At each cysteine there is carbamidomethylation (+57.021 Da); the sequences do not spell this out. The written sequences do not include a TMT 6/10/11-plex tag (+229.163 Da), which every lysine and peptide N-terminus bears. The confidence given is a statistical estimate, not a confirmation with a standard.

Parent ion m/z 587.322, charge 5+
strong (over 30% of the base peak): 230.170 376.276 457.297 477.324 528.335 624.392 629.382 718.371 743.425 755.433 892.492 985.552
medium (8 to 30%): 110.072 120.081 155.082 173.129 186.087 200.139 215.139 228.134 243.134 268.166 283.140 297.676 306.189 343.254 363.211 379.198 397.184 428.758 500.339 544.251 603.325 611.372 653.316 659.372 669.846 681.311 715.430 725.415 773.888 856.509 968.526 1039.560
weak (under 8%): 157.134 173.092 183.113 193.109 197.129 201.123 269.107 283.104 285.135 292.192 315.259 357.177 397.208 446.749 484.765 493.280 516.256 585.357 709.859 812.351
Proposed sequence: LNATNIELATVQPGQNFHMFTK [very strong]
Theoretical neutral mass: 2931.5682 Da; Share of listed intensity explained: 83%; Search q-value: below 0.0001; Measured neutral mass: 2931.574 Da
Interpreted peaks:
m/z 376.276: y1
m/z 477.324: y2
m/z 624.392: y3
m/z 755.433: y4
m/z 892.492: y5
m/z 446.749: y5 2+
m/z 1039.560: y6
m/z 669.846: y9 2+
m/z 718.371: y10 2+
m/z 343.254: b1
m/z 457.297: b2
m/z 528.335: b3
m/z 629.382: b4
m/z 743.425: b5
m/z 856.509: b6
m/z 985.552: b7
m/z 709.859: y10-NH3 2+
m/z 773.888: y11-NH3 2+
m/z 611.372: b4-H2O
m/z 725.415: b5-H2O
m/z 968.526: b7-NH3
m/z 315.259: a1
m/z 500.339: a3
m/z 715.430: a5
m/z 155.082: int(PG)
m/z 173.092: int(AT)
m/z 173.129: int(TV-CO)
m/z 183.113: int(TV-H2O)
m/z 186.087: int(NA)
m/z 200.139: int(NI-CO)
m/z 201.123: int(TV)
m/z 215.139: int(IE-CO)
m/z 228.134: int(NI)
m/z 243.134: int(IE)
m/z 269.107: int(HM)
m/z 283.140: int(QPG)
m/z 285.135: int(FH)
m/z 357.177: int(NIE)
m/z 397.184: int(PGQN)
m/z 544.251: int(PGQNF)
m/z 681.311: int(PGQNFH)
m/z 110.072: immonium H
m/z 120.081: immonium F
m/z 230.170: intact tag

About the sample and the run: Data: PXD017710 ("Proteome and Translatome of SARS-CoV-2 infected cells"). Organism of origin: Homo sapiens. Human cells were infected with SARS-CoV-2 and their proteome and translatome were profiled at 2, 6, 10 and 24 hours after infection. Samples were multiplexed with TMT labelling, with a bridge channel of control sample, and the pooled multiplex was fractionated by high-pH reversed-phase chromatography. Peptides were produced with trypsin as the protease. Instrument used: Q Exactive HF. Fragmentation used: HCD.